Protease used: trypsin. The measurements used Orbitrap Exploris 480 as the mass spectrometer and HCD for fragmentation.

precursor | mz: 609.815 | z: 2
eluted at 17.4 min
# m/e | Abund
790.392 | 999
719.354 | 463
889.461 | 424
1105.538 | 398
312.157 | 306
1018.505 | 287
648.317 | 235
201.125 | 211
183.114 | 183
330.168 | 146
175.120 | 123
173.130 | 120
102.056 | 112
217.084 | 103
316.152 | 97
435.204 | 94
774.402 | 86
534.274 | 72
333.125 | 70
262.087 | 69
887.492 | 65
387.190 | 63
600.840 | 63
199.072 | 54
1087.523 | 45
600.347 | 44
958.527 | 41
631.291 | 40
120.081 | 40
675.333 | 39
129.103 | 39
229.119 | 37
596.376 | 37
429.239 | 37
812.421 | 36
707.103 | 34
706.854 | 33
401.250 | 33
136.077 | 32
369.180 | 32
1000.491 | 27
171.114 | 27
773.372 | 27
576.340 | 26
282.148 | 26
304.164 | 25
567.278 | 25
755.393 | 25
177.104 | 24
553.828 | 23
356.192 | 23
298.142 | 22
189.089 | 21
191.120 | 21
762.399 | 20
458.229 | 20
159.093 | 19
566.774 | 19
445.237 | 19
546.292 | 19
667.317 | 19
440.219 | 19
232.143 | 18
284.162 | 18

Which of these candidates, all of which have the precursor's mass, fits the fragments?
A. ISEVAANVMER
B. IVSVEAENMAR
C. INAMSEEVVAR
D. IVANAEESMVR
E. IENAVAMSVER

A, which is ISEVAANVMER.

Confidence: very strong
Annotated peaks: 102.056 [immonium E]; 171.114 [int VA]; 173.130 [a2]; 175.120 [y1]; 183.114 [b2-H2O]; 189.089 [int SE-CO]; 199.072 [int SE-H2O]; 201.125 [b2]; 217.084 [int SE]; 229.119 [int EV]; 304.164 [y2]; 312.157 [b3-H2O]; 316.152 [y5-NH3^2]; 330.168 [b3]; 356.192 [int VAAN]; 387.190 [y7-NH3^2]; 429.239 [b4]; 435.204 [y3]; 445.237 [y8^2]; 534.274 [y4]; 631.291 [y5-NH3]; 648.317 [y5]; 719.354 [y6]; 773.372 [y7-NH3]; 790.392 [y7]; 889.461 [y8]; 1000.491 [y9-H2O]; 1018.505 [y9]; 1087.523 [y10-H2O]; 1105.538 [y10]